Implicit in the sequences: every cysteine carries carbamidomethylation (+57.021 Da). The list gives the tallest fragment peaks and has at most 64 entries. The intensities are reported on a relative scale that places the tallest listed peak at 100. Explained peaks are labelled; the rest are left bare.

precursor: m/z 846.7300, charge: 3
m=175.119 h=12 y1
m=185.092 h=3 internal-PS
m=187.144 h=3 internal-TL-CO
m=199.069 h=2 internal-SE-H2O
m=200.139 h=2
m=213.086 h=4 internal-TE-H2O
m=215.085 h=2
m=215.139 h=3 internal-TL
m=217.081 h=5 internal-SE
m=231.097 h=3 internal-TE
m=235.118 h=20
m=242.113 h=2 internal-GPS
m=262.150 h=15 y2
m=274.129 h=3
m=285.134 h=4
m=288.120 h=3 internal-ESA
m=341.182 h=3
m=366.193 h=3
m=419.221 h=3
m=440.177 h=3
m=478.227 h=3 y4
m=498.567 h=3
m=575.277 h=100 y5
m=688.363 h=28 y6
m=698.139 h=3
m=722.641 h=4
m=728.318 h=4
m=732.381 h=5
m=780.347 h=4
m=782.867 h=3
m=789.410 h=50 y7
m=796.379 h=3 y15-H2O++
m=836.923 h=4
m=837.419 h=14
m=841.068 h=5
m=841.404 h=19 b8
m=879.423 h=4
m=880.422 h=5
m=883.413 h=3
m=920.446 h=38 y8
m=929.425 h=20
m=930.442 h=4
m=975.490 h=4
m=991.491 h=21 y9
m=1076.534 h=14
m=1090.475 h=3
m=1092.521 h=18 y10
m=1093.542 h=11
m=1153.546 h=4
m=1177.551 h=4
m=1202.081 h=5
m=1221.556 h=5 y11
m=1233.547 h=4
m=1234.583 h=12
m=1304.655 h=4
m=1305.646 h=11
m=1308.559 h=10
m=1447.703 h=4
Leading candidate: IKDDGPSQSESATETAMTLPSESR at M+1
Estimated confidence: probable, 90%
Also possible: -
Monoisotopic mass: 2536.1599 Da
From protein: Leucine-rich repeat-containing protein 40 (LRRC40, Q9H9A6)
Protein positions: 369-392
Organism: Homo sapiens
Neutral mass: 2537.168 Da (M+1 peak)
Stretches of unproven order: I1-Q8, S9-T13, S21-E22

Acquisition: Biological source: Homo sapiens. Sample conditions: material: cultured cells; fraction: HILIC fraction 14. Proteolysis: trypsin. Fragmentation mode: HCD.